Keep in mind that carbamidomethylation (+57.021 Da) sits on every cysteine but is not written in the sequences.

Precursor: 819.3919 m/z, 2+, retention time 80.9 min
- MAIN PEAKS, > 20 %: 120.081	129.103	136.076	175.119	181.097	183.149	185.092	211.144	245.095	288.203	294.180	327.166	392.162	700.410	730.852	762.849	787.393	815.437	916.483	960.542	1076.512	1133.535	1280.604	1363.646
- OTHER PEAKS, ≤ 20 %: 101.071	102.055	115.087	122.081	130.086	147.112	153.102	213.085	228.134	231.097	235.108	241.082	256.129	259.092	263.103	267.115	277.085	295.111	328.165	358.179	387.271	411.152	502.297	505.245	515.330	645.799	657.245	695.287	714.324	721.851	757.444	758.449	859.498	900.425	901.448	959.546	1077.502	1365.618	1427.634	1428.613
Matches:
* LPM(ox)FGCTDGQQVLR (99%)
Mods: oxidation on M3 | Elemental formula: C69H112N20O22S2 | Intensity explained: 68% | Bonds covered: 12 of 13 | Species: Chlorella vulgaris | Measured neutral mass: 1636.769 Da
Fragment assignments: 762.849: y_13++, 1280.604: y_11, 1133.535: y_10, 730.852: y_13-CH4SO++, 700.410: y_6, 245.095: int. PM(ox), 787.393: precursor-CH4SO++, 120.081: immonium F, 175.119: y_1, 1363.646: y_12-CH4SO, 1076.512: y_9, 916.483: y_8, 815.437: y_7, 183.149: a_2, 211.144: b_2, 288.203: y_2, 392.162: int. PM(ox)F, 294.180: b_3-CH4SO, 1427.634: y_12, 358.179: b_3, 267.115: int. M(ox)F-CO, 101.071: immonium Q, 295.111: int. M(ox)F, 714.324: y_12++, 515.330: y_4, 387.271: y_3, 505.245: b_4, 228.134: int. QV

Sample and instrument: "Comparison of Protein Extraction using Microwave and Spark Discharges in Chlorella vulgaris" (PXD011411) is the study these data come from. The sample was obtained from Chlorella vulgaris. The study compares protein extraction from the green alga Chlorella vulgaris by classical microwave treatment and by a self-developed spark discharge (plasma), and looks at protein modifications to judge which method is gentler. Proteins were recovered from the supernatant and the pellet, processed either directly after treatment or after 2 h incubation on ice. The sample: material: whole cells; treatment: spark discharge; extract: pellet; time: directly processed. Cleavage enzyme: trypsin. MS instrument: Q Exactive | fragmentation: HCD.